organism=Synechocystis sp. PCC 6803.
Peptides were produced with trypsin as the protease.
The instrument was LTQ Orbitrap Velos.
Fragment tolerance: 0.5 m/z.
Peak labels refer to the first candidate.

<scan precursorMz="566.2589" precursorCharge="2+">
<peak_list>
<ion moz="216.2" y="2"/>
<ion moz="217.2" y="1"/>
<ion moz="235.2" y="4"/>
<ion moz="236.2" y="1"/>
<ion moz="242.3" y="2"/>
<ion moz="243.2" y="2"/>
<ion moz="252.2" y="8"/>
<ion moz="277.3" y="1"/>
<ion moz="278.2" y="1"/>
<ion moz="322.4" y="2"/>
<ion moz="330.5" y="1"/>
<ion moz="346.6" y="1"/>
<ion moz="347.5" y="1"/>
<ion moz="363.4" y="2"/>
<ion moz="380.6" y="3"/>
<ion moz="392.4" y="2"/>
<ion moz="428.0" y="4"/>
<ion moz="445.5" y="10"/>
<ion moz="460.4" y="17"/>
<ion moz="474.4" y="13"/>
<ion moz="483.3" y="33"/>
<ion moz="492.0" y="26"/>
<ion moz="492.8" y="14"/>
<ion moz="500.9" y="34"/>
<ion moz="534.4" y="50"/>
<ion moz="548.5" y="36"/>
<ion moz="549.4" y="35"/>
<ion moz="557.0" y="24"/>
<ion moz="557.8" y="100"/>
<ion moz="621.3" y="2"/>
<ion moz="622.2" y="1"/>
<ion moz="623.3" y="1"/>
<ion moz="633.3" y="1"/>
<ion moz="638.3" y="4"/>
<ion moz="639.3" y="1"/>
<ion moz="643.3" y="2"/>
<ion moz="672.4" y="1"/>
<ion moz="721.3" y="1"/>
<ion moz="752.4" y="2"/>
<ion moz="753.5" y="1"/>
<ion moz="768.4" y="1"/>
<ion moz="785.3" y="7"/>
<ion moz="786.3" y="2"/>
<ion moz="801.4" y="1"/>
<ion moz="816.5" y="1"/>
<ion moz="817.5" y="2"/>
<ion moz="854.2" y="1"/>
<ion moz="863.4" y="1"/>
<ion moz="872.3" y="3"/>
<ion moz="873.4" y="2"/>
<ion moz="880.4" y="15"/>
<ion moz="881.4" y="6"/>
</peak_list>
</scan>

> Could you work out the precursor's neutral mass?
It comes to 1130.503 Da, via (m/z − 1.00728) × 2.

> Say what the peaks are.
752.4: y6, 880.4: y7, 252.2: b2, 638.3: b5, 785.3: b6, 872.3: b7, 500.9: b8^2, 235.2: b2-NH3, 621.3: b5-NH3, 557.0: precursor-H2O^2, 639.3: b5 M+1, 753.5: y6 M+1, 786.3: b6 M+1, 873.4: b7 M+1, 881.4: y7 M+1

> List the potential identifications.
NHKEEM(+15.99)SQL
Estimated confidence: confident, 99%

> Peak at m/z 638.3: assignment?
m/z 638.3 corresponds to b5, i.e. the first 5 residues (NHKEE), charge 1+.

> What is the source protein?
Keratin, type I cytoskeletal 9 (KRT9, P35527, Homo sapiens), residues 291 to 299.

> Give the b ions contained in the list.
b2, b5, b6, b7 and b8.

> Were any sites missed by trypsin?
The missed-cleavage count is 1, with no cut after K3.